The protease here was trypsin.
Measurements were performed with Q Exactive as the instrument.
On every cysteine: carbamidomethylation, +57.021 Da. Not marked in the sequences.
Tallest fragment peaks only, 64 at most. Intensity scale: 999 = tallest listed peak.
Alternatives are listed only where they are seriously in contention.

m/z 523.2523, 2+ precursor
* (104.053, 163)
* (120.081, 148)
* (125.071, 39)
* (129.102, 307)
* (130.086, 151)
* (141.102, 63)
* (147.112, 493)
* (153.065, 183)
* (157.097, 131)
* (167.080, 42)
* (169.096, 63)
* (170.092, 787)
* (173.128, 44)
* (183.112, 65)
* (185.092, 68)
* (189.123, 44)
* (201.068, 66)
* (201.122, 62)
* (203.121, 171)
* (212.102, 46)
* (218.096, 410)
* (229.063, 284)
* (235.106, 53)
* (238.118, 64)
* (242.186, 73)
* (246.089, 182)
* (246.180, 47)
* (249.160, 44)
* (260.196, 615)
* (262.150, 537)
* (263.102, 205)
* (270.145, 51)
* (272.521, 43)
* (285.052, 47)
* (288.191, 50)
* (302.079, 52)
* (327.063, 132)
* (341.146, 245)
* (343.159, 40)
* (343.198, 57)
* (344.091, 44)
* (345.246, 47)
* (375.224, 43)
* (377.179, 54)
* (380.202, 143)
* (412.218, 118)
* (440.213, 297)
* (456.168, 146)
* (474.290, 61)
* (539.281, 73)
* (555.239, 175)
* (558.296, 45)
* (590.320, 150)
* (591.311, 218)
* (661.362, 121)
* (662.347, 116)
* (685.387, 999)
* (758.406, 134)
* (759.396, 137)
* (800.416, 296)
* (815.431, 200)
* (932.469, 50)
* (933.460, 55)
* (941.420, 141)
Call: NMDPNEVVK (confident, 99%)
Modified residues: none | Theoretical neutral mass: 1044.4910 Da | Bond coverage: 6 of 8 | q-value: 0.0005
Interpreted peaks:
* (104.053, 163) immonium M
* (120.081, 148) n/a
* (125.071, 39) n/a
* (129.102, 307) y1-H2O+
* (130.086, 151) y1-NH3+
* (141.102, 63) n/a
* (147.112, 493) y1+
* (153.065, 183) n/a
* (157.097, 131) n/a
* (167.080, 42) n/a
* (169.096, 63) n/a
* (170.092, 787) n/a
* (173.128, 44) n/a
* (183.112, 65) n/a
* (185.092, 68) n/a
* (189.123, 44) n/a
* (201.068, 66) n/a
* (201.122, 62) n/a
* (203.121, 171) n/a
* (212.102, 46) n/a
* (218.096, 410) a2+
* (229.063, 284) b2-NH3+
* (235.106, 53) n/a
* (238.118, 64) n/a
* (242.186, 73) n/a
* (246.089, 182) b2+
* (246.180, 47) y2+
* (249.160, 44) n/a
* (260.196, 615) n/a
* (262.150, 537) n/a
* (263.102, 205) n/a
* (270.145, 51) n/a
* (272.521, 43) n/a
* (285.052, 47) n/a
* (288.191, 50) n/a
* (302.079, 52) n/a
* (327.063, 132) n/a
* (341.146, 245) internal PNE
* (343.159, 40) internal NEV
* (343.198, 57) y6++
* (344.091, 44) b3-NH3+
* (345.246, 47) y3+
* (375.224, 43) n/a
* (377.179, 54) n/a
* (380.202, 143) n/a
* (412.218, 118) n/a
* (440.213, 297) internal PNEV
* (456.168, 146) internal DPNE
* (474.290, 61) y4+
* (539.281, 73) internal PNEVV
* (555.239, 175) n/a
* (558.296, 45) n/a
* (590.320, 150) n/a
* (591.311, 218) n/a
* (661.362, 121) n/a
* (662.347, 116) n/a
* (685.387, 999) y6+
* (758.406, 134) n/a
* (759.396, 137) n/a
* (800.416, 296) y7+
* (815.431, 200) n/a
* (932.469, 50) n/a
* (933.460, 55) n/a
* (941.420, 141) n/a